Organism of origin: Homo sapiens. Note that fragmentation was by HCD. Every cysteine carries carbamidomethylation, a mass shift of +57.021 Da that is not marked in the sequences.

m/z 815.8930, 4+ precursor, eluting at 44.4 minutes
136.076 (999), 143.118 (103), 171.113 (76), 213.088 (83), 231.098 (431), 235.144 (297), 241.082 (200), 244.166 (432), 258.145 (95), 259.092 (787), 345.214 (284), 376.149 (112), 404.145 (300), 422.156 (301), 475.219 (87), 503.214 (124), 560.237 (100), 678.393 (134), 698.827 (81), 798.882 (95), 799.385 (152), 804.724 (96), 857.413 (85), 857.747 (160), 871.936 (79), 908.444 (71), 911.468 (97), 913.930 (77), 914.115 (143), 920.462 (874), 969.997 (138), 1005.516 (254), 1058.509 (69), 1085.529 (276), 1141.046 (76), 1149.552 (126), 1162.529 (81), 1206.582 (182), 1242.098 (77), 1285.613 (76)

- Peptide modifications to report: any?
  No, none.

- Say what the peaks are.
  244.166 y2 +PK | 345.214 y3 +T | 678.393 y6 +PHV | 1058.509 y9 +CGY | 871.936 y15^2+ | 920.462 y16^2+ +P | 969.997 y17^2+ +V | 1005.516 y18^2+ +A | 1085.529 y19^2+ +C | 1149.552 y20^2+ +Q | 1206.582 y21^2+ +N | 804.724 y21^3+ | 1242.098 y22^2+ +A | 1285.613 y23^2+ +S | 857.413 y23^3+ | 914.115 y25^3+ +GL | 259.092 b2 +EE | 422.156 b3 +Y | 1141.046 y20-NH3^2+ | 241.082 b2-H2O | 404.145 b3-H2O | 503.214 b4-H2O | 560.237 b5-H2O | 231.098 a2 | 143.118 GL-CO internal | 171.113 GL internal | 258.145 GLS internal | 136.076 Imm-Y | 857.747 y23^3+ isotope

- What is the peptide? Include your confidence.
  EEYVGLSANQCAVPAKDRVDCGYPHVTPK (prob. 0.99)

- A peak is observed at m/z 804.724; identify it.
  Ion y21^3+ is the peak at m/z 804.724: the last 21 residues (NQCAVPAKDRVDCGYPHVTPK), charge 3+.